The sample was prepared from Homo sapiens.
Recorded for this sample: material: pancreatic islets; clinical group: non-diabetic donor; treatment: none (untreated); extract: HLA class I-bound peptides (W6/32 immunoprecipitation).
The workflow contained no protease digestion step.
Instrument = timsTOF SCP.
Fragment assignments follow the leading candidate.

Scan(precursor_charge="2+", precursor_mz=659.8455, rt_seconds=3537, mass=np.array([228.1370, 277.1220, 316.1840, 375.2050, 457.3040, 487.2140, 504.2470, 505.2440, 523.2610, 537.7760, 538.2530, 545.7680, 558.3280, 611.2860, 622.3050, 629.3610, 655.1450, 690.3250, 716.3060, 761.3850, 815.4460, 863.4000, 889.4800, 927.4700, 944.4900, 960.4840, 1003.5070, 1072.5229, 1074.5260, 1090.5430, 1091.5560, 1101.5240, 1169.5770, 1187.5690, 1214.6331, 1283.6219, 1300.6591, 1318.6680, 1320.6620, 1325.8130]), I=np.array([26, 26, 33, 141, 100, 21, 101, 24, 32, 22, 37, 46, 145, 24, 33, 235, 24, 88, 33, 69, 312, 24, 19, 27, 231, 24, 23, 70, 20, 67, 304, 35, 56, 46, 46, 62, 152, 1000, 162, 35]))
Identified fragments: y3 +SPL (316.18), y5 +KN (558.33), y6 +A (629.36), y7 +W (815.45), y8 +E (944.49), y9 +F (1091.56), b2 +NL (228.14), b3 +F (375.21), b4 +E (504.25), b5 +W (690.33), b6 +A (761.39), b7 +K (889.48), b8 +N (1003.51), b9 +S (1090.54), b9++ (545.77), b10 +P (1187.57), y8-NH3 (927.47), y9-NH3 (1074.53), y9-NH3++ (537.78), b4-NH3 (487.21), b9-H2O (1072.52), b10-H2O (1169.58), internal-FE (277.12), b4 M+1 (505.24)
Proposed peptide: NLFEWAKNSPL - firm
PTMs: none
Elemental formula: C62H91N15O17
Monoisotopic mass: 1317.6717 Da
Precursor error: +3.6 ppm
Bond coverage: 9 of 10
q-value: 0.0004
Protein: Peroxisomal acyl-coenzyme A oxidase 1 (ACOX1, Q15067)
Organism: Homo sapiens
Stretches of unproven order: N1-L2